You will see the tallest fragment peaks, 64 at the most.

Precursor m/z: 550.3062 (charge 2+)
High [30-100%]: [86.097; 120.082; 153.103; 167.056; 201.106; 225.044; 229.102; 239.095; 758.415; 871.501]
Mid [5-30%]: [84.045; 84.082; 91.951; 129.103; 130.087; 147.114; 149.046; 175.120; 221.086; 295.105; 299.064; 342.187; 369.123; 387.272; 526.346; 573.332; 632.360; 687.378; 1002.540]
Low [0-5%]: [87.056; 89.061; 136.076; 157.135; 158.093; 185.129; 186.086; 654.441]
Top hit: PMIANADIVR
Conf.: firm
Close rivals: none in contention
Precursor error: +11.2 ppm
Intensity explained: 49%
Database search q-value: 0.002
Organism: Dictyostelium discoideum
Observed mass: 1098.598 Da
Fragment ions: immonium L/I (86.097), immonium N (87.056), int. IA-CO (157.135), y1-NH3 (158.093), y1 (175.120), int. IA (185.129), int. AN (186.086), a2 (201.106), b2 (229.102), b3 (342.187), y3 (387.272), y5 (573.332), y6 (687.378), y7 (758.415), y8 (871.501), y9 (1002.540)

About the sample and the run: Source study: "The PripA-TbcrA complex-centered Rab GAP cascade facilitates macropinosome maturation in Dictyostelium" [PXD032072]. The sample analysed here came from Dictyostelium discoideum. Proteins were cut into peptides with trypsin. Precursors were fragmented using HCD; instrument: Q Exactive.